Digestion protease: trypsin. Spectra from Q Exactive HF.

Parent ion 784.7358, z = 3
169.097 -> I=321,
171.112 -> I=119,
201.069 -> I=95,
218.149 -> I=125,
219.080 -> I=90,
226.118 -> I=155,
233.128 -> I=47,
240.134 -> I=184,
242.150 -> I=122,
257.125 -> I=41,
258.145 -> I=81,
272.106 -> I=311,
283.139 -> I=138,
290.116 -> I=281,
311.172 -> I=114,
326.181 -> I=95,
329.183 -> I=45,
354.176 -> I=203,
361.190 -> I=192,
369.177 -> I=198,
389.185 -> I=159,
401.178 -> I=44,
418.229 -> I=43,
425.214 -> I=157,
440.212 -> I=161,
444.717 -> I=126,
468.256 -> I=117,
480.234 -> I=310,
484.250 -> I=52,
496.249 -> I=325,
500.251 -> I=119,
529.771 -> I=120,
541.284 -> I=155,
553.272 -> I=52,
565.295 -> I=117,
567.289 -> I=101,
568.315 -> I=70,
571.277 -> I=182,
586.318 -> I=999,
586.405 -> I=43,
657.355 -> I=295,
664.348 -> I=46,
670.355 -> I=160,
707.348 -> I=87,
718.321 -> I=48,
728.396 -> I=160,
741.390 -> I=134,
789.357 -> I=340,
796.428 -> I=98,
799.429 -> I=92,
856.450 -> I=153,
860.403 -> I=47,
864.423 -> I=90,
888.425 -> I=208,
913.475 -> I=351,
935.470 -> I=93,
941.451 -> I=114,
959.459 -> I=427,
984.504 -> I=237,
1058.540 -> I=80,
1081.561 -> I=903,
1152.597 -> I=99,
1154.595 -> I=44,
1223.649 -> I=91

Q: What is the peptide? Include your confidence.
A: MSAVSGGGAAVAVAAAPAGGAAAPAAEAK (prob. 0.99)

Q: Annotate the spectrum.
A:
int AP	169.10
int AV	171.11
b2-H2O+	201.07
y2+	218.15
b2+	219.08
int PAG	226.12
int AAP	240.13
int AAV	242.15
int GGAA	257.13
int SAV	258.15
b3-H2O+	272.11
int PAGG	283.14
b3+	290.12
int AAAP	311.17
y7++	329.18
int PAGGA	354.18
a4+	361.19
int PAAE	369.18
b4+	389.19
y4+	418.23
int PAGGAA	425.21
int PAAEA	440.21
y12-NH3++	484.25
y13++	541.28
y6+	586.32
y7+	657.36
b9+	718.32
y8+	728.40
b10+	789.36
y9+	799.43
y10+	856.45
b11+	888.43
y11+	913.48
b12-H2O+	941.45
b12+	959.46
y12+	984.50
y13+	1081.56
y14+	1152.60